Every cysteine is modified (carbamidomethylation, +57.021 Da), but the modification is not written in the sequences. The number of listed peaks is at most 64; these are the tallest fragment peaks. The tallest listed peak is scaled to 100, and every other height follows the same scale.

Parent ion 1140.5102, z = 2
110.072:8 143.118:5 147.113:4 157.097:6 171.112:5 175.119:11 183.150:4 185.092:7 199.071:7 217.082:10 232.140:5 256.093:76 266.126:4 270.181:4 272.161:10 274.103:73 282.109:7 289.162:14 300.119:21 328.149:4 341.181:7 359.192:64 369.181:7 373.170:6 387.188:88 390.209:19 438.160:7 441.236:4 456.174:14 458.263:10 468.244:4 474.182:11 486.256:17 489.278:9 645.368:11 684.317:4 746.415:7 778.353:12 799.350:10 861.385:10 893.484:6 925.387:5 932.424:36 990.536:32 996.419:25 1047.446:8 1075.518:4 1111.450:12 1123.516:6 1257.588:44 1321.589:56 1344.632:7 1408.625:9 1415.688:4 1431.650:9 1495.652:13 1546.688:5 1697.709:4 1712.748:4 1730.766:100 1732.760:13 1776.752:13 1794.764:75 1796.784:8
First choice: DTGLVPSDSSPIDAM[Oxidation]CEVTGGR
P(correct): 99%
Modified residues: oxidation on M15; Calculated monoisotopic mass: 2279.0046 Da; Explained intensity: 84%; Bonds covered: 17 of 21; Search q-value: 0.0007
Marked peaks: y1 175.119, y2 232.140, y3 289.162, y4 390.209, y5 489.278, y7 778.353, y8 925.387, y9 996.419, y10 1111.450, y12 1321.589, y13 1408.625, y14 1495.652, y16 1697.709, y17 1794.764, b2 217.082, b3 274.103, b4 387.188, b5 486.256, y8-CH4SO 861.385, y9-CH4SO 932.424, y10-CH4SO 1047.446, y12-CH4SO 1257.588, y14-CH4SO 1431.650, y15-CH4SO 1546.688, y17-CH4SO 1730.766, y17-H2O 1776.752, b2-H2O 199.071, b3-H2O 256.093, b4-H2O 369.181, b5-H2O 468.244, a4 359.192, a5 458.263, int. GL-CO 143.118, int. PS-CO 157.097, int. GL 171.112, int. PS 185.092, int. GLV 270.181, int. TGL 272.161, int. PSD-H2O 282.109, int. PSD 300.119, int. PSDSS 474.182

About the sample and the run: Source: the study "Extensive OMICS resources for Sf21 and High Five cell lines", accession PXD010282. Species in the dataset: Spodoptera frugiperda and Trichoplusia ni. Conditions of this sample: strain: Sf21; material: cells; extract: tryptic peptides, high pH reversed-phase prefractionated; method: MaxQuant Andromeda peak list, HCD FTMS. Peptides were generated by digestion with trypsin. Multiply charged fragments may be listed at their singly charged m/z, since the data were charge-deconvoluted.